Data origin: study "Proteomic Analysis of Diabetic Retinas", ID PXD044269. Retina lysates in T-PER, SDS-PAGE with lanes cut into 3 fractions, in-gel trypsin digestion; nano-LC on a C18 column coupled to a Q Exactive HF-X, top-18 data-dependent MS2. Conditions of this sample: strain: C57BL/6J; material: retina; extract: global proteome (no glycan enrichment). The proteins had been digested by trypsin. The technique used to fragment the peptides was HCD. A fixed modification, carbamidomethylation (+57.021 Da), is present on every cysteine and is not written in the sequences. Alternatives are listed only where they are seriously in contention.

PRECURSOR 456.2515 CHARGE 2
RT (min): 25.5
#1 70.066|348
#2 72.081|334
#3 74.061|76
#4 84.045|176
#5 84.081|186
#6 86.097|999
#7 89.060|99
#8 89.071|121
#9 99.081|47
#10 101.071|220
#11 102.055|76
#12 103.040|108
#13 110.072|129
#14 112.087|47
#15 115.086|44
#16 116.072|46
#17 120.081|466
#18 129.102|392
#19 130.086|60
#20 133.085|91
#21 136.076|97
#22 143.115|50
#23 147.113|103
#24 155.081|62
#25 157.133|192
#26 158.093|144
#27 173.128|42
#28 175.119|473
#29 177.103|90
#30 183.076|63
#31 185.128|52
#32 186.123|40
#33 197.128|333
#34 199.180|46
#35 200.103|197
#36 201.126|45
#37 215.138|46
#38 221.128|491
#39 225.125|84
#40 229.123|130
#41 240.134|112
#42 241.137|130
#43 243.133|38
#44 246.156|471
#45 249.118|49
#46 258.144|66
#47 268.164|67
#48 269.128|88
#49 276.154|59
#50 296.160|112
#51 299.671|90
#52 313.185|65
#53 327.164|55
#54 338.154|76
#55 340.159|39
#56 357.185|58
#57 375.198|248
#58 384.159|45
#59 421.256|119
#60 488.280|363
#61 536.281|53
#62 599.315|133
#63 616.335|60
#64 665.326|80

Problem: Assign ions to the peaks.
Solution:
mz,ion
175.119,y1
246.156,y2
375.198,y3
488.280,y4
616.335,y5
225.125,b2
296.160,b3
158.093,y1-NH3
357.185,y3-H2O
599.315,y5-NH3
299.671,y5-H2O^2+
84.045,a1
197.128,a2
268.164,a3
157.133,internal-LA-CO
185.128,internal-LA
200.103,internal-AQ
215.138,internal-LE-CO
243.133,internal-LE
313.185,internal-LAQ
86.097,imm. L/I
101.071,imm. Q
102.055,imm. E
112.087,imm. R-NH3

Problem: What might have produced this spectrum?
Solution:
#1 [Gln->pyro-Glu]-QLAQLEAR (99%)

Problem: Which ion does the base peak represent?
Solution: The peak at m/z 86.097 is the ion imm. L/I, which here means the immonium ion of leucine or isoleucine.

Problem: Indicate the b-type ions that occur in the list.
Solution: b2 and b3.

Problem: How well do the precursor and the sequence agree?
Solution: Taking 456.2509 as the calculated m/z, the error equals +1.3 ppm.

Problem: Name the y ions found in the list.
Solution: y1, y2, y3, y4 and y5.